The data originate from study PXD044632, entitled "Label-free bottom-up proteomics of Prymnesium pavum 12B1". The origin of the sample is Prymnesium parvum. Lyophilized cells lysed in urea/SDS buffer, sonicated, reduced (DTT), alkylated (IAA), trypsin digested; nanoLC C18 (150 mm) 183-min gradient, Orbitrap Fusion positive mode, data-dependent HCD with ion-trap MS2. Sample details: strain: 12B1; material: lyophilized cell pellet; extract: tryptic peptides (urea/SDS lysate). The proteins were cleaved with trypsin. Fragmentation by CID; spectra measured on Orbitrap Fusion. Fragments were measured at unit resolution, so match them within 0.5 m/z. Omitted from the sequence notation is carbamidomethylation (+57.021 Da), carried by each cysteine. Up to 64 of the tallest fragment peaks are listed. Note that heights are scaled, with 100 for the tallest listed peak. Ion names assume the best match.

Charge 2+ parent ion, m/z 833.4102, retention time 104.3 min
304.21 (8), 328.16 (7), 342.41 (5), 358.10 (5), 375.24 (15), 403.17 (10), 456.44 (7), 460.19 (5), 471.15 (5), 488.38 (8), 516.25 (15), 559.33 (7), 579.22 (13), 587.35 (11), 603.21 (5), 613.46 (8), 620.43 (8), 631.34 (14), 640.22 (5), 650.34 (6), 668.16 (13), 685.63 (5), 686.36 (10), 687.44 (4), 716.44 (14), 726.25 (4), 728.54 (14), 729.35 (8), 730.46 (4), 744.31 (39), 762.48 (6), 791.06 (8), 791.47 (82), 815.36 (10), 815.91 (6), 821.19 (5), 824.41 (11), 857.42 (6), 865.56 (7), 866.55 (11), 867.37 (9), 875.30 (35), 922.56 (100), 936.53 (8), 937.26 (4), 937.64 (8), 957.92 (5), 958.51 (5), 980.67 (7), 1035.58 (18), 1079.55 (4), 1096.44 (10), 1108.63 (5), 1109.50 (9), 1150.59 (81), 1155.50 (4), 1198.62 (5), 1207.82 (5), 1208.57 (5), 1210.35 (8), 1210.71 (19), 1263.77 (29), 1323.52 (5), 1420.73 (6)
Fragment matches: 791.47: y7; 922.56: y8; 1035.58: y9; 1150.59: y10; 1263.77: y11; 304.21: b3; 403.17: b4; 516.25: b5; 631.34: b6; 744.31: b7; 875.30: b8; 1420.73: b13; 328.16: y3-NH3; 857.42: b8-H2O; 375.24: a4; 488.38: a5; 603.21: a6; 824.41: precursor-H2O²⁺
First choice: MGDVIDIMPYEGVVK (prob. 0.99)
Molecular formula: C74H120N16O23S2 | Calculated mass: 1664.8154 Da | Bond coverage: 7 of 14 | Protein match: Aconitate hydratase B (AB1Y20_016560, A0AB34IB11) | Measured neutral mass: 1664.806 Da | Residues whose order the peaks leave open: M1-D3, P9-V13, V14-K15